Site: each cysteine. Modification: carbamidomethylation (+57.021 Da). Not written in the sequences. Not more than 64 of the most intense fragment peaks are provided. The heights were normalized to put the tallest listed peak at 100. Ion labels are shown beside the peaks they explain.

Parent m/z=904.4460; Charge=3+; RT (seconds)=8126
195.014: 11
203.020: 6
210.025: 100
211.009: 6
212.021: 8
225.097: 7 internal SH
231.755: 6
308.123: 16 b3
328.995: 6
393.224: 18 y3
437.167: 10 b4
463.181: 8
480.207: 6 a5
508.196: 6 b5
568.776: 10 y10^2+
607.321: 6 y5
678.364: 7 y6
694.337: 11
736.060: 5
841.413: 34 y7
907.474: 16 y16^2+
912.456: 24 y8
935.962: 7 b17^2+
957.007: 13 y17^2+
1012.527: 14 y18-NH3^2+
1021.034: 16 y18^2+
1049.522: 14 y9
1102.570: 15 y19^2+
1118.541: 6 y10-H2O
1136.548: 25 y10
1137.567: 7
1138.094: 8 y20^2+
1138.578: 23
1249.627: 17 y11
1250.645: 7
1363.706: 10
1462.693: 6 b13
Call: SGYEAYQVSHNLLLSHAYAVDAFR (confidence 99%)
Modified residues: none | Calculated monoisotopic mass: 2710.3140 Da | Precursor error: +0.8 ppm | Explained intensity: 59% | Order not fixed by the main ion series: S1-Y3, S9-L13, V20-D21, A22-R24

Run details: The sample analysed here came from Arabidopsis thaliana. Conditions of this sample: material: flowers, immunoprecipitated. Protease: trypsin. Run on Q Exactive.